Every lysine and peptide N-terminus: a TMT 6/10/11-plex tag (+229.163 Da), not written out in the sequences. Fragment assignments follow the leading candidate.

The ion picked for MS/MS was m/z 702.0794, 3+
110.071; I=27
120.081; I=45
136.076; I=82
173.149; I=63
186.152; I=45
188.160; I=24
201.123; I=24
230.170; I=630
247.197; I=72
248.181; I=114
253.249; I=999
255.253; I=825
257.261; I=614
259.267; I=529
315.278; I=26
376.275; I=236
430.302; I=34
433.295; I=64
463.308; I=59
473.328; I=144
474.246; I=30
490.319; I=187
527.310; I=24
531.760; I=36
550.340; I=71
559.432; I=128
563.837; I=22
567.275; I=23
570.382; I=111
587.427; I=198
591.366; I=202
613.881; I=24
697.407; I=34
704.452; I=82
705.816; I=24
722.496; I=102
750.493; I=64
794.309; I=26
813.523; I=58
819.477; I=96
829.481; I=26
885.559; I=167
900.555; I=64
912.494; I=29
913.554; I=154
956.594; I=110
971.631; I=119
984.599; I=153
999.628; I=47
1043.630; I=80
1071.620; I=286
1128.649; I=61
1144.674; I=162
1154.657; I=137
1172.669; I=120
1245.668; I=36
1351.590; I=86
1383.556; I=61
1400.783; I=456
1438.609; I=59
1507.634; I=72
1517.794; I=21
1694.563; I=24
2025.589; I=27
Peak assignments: 376.275 is y1 +K, 433.295 is y2 +G, 490.319 is y3 +G, 591.366 is y4 +T, 704.452 is y5 +L, 819.477 is y6 +D, 1517.794 is y12, 587.427 is b1 +K, 750.493 is b2 +Y, 913.554 is b3 +Y, 984.599 is b4 +A, 1071.620 is b5 +S, 1172.669 is b6 +T, 1400.783 is b8 +ID, 527.310 is b5-H2O 2+, 1154.657 is b6-H2O, 559.432 is a1, 722.496 is a2, 885.559 is a3, 956.594 is a4, 1043.630 is a5, 1144.674 is a6, 136.076 is imm Y, 230.170 is cleaved tag
Likeliest peptide: KYYASTIDLTGGK
Chance of being right: 99%
Also possible: none found
Modifications: only the fixed ones
Calculated monoisotopic mass: 2103.2184 Da
Bond coverage: 12 of 12
Order not shown by the fragments: none

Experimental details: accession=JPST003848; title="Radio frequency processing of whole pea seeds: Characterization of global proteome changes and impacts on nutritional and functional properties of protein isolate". Organism: Lathyrus oleraceus subsp. oleraceus. Recorded for this sample: material: seed protein isolate. Proteolysis was carried out with trypsin. Data were collected on Q Exactive.